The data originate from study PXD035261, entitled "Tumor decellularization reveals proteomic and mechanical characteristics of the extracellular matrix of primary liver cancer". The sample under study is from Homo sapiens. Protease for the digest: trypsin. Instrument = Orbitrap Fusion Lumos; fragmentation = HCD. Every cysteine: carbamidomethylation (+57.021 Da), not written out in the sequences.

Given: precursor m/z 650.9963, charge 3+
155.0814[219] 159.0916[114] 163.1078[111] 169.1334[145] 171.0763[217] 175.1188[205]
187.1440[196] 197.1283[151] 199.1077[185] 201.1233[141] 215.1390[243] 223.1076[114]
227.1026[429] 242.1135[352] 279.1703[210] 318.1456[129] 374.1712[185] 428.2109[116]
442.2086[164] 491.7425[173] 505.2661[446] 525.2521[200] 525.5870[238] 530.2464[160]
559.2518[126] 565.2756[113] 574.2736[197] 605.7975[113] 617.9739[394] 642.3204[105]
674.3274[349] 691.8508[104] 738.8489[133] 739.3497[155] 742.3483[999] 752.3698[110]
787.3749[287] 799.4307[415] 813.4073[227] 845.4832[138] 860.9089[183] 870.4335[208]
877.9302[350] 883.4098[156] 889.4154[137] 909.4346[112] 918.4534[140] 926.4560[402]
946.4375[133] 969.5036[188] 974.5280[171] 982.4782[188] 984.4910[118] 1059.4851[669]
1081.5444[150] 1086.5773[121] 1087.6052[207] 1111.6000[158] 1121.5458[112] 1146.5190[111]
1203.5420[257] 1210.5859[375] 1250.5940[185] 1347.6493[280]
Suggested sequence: VPEARPNSMVVEHPEFL [secure]
Mods: none | Calculated monoisotopic mass: 1949.9669 Da | Intensity explained: 26% | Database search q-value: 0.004 | Observed mass: 1949.967 Da | Peptide ends: one end was not made by the enzyme | Residues the ladder does not order: A4-M9, V11-E12, P14-E15, F16-L17
Peak assignments:
mz,ion
169.1334,a2
197.1283,b2
279.1703,y2
318.1456,internal SMV
374.1712,internal PEF
491.7425,b9 2+
505.2661,y4
617.9739,y16 3+
642.3204,y5
813.4073,y14 2+
870.4335,y7
877.9302,y15 2+
926.4560,y16 2+
969.5036,y8
982.4782,b9
1081.5444,b10